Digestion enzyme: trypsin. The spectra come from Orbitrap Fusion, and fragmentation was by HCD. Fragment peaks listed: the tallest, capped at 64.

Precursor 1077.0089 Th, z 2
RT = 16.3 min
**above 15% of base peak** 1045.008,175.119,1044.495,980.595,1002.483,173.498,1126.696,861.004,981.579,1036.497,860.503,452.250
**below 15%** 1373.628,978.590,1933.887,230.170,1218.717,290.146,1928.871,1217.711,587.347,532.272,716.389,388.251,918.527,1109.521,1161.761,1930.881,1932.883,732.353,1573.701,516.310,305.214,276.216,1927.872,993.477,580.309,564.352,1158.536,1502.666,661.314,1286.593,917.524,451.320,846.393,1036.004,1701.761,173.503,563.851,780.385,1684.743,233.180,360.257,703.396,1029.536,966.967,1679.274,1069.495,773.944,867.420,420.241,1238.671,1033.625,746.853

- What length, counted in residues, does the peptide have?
  16 amino acid residues.

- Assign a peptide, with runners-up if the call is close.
  (tmtpro)-M(ox)QAESQNPTNAELEDR (confident, 99%)

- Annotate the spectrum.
  y1 175.12
y2 290.15
y4 532.27
y5 661.31
y6 732.35
y7 846.39
y9 1044.50
y10 1158.54
y11 1286.59
y12 1373.63
y13 1502.67
y14 1573.70
y15 1701.76
b1 452.25
b2 580.31
b4 780.39
b5 867.42
b7 1109.52
y15-NH3 1684.74
b2-CH4SO 516.31
b3-CH4SO 587.35
b4-CH4SO 716.39
p-CH4SO^2 1045.01
intact tag 305.21

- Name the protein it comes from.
  Tankyrase 1 binding protein 1 (Tnks1bp1, D3ZF26), residues 1051 to 1066.

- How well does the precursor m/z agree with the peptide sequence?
  The m/z calculates to 1077.0086, so the error is +0.2 ppm.

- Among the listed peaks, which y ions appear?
  y1, y2, y4, y5, y6, y7, y9, y10, y11, y12, y13, y14 and y15.